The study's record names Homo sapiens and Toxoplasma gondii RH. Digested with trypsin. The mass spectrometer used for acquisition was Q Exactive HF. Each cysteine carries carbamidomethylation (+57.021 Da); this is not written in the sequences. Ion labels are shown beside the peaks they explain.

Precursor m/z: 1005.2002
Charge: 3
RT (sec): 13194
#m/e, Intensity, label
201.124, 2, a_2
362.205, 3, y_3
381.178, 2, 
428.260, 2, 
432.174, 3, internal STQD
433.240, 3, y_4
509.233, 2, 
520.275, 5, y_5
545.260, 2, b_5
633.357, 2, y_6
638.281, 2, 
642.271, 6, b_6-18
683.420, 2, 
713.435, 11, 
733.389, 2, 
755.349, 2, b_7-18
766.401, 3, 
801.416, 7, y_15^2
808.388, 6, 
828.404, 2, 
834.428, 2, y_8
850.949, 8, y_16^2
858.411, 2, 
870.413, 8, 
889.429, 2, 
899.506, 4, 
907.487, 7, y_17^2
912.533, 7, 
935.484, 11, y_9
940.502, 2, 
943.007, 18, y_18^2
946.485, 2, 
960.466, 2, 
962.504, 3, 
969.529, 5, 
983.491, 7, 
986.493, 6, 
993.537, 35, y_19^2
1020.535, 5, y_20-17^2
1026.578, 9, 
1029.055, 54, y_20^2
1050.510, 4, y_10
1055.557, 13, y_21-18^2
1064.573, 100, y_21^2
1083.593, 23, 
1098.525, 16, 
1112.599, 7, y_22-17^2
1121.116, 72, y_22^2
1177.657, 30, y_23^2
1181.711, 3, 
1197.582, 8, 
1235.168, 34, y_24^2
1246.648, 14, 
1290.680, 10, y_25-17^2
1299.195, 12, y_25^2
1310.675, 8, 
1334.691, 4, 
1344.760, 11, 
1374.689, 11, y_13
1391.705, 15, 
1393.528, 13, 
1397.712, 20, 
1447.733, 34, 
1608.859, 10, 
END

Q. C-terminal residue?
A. Lysine, symbol K.

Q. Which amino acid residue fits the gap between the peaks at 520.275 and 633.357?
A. With a residue mass of 113.084, leucine or isoleucine (L/I) matches the gap of 113.082.

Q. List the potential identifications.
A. EVSTQDLLAATALVARPQVDTSNLSASQK
Estimated probability: 0.99
Competing matches: none found

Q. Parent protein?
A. FUSE-binding protein 2 / KH-type splicing regulatory protein (BN1205_037620, B6KT44, Toxoplasma gondii), residues 42 to 70.

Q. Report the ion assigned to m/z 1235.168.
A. The signal at m/z 1235.168 corresponds to y_24^2, namely the last 24 residues (DLLAATALVARPQVDTSNLSASQK), charge 2+.

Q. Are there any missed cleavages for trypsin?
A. Count: 0.